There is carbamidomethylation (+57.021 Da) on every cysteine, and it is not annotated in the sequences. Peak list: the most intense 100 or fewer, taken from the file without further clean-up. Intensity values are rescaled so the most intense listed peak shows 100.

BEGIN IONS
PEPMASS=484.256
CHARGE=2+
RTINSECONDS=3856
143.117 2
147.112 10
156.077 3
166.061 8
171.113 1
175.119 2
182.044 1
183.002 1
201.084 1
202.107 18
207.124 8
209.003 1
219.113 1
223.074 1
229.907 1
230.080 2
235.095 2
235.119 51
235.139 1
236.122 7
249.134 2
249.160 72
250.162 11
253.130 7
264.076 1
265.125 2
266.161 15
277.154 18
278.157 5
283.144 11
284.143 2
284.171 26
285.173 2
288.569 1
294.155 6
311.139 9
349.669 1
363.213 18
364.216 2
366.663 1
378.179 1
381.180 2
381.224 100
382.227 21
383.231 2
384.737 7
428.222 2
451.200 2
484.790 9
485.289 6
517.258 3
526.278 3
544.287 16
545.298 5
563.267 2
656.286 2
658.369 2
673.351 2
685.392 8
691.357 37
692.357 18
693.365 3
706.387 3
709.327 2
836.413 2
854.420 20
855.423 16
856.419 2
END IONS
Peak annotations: 147.112 [y1]; 284.171 [y2]; 381.224 [y3]; 544.287 [y4]; 691.357 [y5]; 854.420 [y6]; 277.154 [b2]; 266.161 [y2-H2O]; 363.213 [y3-H2O]; 526.278 [y4-H2O]; 249.160 [a2]; 207.124 [int(PH-CO)]; 235.119 [int(PH)]; 283.144 [int(YF-CO)]; 311.139 [int(YF)]; 236.122 [int(PH) M+1]; 250.162 [a2 M+1]; 278.157 [b2 M+1]; 285.173 [y2 M+1]; 364.216 [y3-H2O M+1]; 382.227 [y3 M+1]; 383.231 [y3 M+2]; 692.357 [y5 M+1]; 693.365 [y5 M+2]; 855.423 [y6 M+1]; 856.419 [y6 M+2]
Call: LYFYPHK (confidence 99%)
Modified residues: none | Elemental formula: C50H66N10O10 | Monoisotopic mass: 966.4963 Da | Protein: ABC transporter ATP-binding protein (B9G79_12630, A0A1Z3NA97) | Neutral mass: 966.497 Da

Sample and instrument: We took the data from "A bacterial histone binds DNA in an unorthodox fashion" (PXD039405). The sample: organism: Bdellovibrio bacteriovorus; material: cells; extract: whole cell extract; method: Q Exactive, HCD, 120 min gradient. The peptides result from digestion with trypsin. How were the ions fragmented? By HCD.